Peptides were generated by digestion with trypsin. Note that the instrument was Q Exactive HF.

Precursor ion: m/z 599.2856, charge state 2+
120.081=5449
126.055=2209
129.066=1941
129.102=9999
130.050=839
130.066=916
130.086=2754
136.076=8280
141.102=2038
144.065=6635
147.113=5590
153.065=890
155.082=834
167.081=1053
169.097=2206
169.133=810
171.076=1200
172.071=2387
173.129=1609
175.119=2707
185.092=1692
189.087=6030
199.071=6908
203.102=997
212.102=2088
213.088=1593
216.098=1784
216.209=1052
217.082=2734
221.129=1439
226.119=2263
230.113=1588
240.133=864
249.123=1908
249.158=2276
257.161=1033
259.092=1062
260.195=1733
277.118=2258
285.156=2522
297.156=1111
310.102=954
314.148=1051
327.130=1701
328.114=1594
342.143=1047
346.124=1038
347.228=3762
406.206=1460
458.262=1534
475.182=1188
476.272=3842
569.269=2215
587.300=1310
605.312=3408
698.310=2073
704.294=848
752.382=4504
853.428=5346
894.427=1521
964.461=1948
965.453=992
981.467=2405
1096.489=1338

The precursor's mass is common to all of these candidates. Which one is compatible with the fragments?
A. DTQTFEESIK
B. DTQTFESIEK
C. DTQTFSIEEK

Pick A, DTQTFEESIK. Counting the matched b and y ions gives 8 for A, 6 for B and 5 for C.

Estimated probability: 99%
Fragment assignments:
imm. F 120.081
y1-H2O 129.102
y1-NH3 130.086
y1 147.113
a2 189.087
b2-H2O 199.071
int TQ-H2O 212.102
b2 217.082
int TF-CO 221.129
int TQ 230.113
int TF 249.123
int EE 259.092
y2 260.195
int FE 277.118
b3-H2O 327.130
b3-NH3 328.114
int EES 346.124
y3 347.228
y4-H2O 458.262
y4 476.272
y5-H2O 587.300
y5 605.312
b6-H2O 704.294
y6 752.382
y7 853.428
y8-NH3 964.461
Further peaks fit a co-eluting peptide: LYPAGAKDSPVEYSGSR, charge 3, m/z 599.63; its peaks: y1 175.119, y4 406.206, y5 569.269, y6 698.310, y8 894.427, y9 981.467, y10 1096.489